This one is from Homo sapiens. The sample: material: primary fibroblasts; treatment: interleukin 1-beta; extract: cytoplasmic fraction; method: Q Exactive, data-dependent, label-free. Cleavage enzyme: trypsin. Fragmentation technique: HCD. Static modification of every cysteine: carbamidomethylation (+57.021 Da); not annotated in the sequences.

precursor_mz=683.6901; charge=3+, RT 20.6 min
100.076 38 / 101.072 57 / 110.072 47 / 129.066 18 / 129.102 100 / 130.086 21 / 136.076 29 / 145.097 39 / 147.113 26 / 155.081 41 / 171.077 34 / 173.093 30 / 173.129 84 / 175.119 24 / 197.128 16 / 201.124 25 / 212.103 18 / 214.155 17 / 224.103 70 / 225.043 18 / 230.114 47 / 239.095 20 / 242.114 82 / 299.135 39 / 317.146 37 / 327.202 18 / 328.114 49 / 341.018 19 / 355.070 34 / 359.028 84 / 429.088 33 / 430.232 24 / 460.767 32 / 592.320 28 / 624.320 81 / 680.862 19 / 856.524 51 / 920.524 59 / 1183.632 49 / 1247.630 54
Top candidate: ATSISTQLPDDPAKTTM[+15.9949]KK
Reliability: good
Next best: none
Chemical formula: C86H149N23O32S; Calculated mass: 2048.0460 Da; Source protein: Dynactin subunit 4 (DCTN4, Q9UJW0); Order not fixed by the main ion series: A1-T2, S3-Q7, P9-D11, P12-K18
Annotation:
* 101.07 = imm. Q
* 129.10 = y1-H2O
* 130.09 = y1-NH3
* 145.10 = a2
* 147.11 = y1
* 155.08 = b2-H2O
* 173.09 = b2
* 242.11 = b3-H2O
* 299.14 = int(STQ-H2O)
* 317.15 = int(STQ)
* 328.11 = int(PDD)
* 430.23 = int(ISTQ)
* 460.77 = y8^2
* 592.32 = y11-CH4SO^2
* 624.32 = y11^2
* 680.86 = y12^2
* 856.52 = y8-CH4SO
* 920.52 = y8
* 1183.63 = y11-CH4SO
* 1247.63 = y11